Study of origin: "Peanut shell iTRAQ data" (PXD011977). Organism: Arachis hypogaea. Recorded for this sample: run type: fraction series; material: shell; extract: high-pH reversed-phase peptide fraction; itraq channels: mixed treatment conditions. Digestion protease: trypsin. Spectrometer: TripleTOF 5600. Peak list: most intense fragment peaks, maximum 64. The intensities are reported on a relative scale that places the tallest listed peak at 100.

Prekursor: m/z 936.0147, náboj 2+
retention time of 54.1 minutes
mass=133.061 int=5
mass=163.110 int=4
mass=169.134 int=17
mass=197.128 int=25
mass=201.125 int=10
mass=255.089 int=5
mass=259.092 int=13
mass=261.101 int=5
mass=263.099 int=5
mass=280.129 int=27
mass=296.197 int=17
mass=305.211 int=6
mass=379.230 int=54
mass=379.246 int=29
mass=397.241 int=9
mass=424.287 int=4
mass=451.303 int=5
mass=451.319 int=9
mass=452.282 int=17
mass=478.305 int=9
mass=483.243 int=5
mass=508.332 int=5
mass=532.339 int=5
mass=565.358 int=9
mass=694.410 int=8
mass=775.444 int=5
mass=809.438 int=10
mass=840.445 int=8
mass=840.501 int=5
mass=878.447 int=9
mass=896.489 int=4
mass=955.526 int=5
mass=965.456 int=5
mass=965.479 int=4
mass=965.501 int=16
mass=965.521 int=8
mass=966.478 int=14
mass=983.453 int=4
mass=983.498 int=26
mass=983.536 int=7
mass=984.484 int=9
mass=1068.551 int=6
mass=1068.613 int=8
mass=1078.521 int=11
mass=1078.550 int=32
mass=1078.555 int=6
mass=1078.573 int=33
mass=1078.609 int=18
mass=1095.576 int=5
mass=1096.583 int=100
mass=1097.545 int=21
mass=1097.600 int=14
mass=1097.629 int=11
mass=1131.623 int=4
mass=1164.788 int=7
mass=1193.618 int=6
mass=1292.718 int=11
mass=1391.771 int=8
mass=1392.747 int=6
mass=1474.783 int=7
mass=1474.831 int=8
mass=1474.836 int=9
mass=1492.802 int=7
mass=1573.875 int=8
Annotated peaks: 133.061 y1 | 280.129 y2 | 775.444 y7 | 452.282 b1 | 565.358 b2 | 694.410 b3 | 809.438 b4 | 983.498 b6 | 1096.583 b7 | 1193.618 b8 | 1292.718 b9 | 1391.771 b10 | 1492.802 b11 | 263.099 y2-NH3 | 878.447 b5-H2O | 965.479 b6-H2O | 1078.573 b7-H2O | 1474.831 b11-H2O | 1573.875 b12-H2O | 424.287 a1 | 296.197 int. PVV | 397.241 int. SIPV | 305.211 intact tag
Interpretation: (itraq8)-FIEDSSIPVVTVFN
How sure: 99%
Formula: C80[13C]7H135N18[15N]O26
Explained intensity: 43%
Cleavages seen: 12 of 13
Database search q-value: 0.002
Organism: Arachis hypogaea
Neutral mass: 1870.015 Da